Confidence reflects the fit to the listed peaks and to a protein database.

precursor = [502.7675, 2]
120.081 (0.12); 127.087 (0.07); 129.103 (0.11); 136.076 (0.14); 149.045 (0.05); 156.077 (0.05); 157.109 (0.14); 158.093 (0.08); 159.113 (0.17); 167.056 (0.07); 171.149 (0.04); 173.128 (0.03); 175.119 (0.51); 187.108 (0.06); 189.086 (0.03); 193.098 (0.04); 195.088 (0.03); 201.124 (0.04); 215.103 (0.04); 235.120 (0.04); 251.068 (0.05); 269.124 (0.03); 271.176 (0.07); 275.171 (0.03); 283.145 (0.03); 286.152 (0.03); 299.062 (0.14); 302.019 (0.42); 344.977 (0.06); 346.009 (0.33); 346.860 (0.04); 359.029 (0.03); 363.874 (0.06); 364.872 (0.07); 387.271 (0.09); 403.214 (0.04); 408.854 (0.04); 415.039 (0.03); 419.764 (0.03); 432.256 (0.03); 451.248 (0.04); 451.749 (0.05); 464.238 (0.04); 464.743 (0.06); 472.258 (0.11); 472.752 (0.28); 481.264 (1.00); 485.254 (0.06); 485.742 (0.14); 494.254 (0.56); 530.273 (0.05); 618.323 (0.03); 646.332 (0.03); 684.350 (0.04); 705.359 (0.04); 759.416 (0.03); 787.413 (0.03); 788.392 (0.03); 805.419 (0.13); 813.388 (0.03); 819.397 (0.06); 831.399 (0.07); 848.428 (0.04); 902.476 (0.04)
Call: RPFEK[+43.0058]ER
Confidence: moderate, 80%
Lower-ranked matches: [+43.0058]-RPFEKER (very low, 10%)
Species: Salpingoeca rosetta
Measured neutral mass: 1003.520 Da
Peak identities (top candidate): 120.081 = imm(F) | 157.109 = y(1)-H2O+ | 158.093 = y(1)-NH3+ | 175.119 = y(1)+ | 286.152 = y(2)-H2O+ | 494.254 = precursor-NH3++ | 530.273 = b(4)+ | 684.350 = b(5)-NH3+ | 813.388 = b(6)-NH3+ | 831.399 = y(6)-NH3+ | 848.428 = y(6)+

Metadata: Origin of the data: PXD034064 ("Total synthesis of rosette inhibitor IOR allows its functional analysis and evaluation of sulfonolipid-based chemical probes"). For digestion, trypsin was used.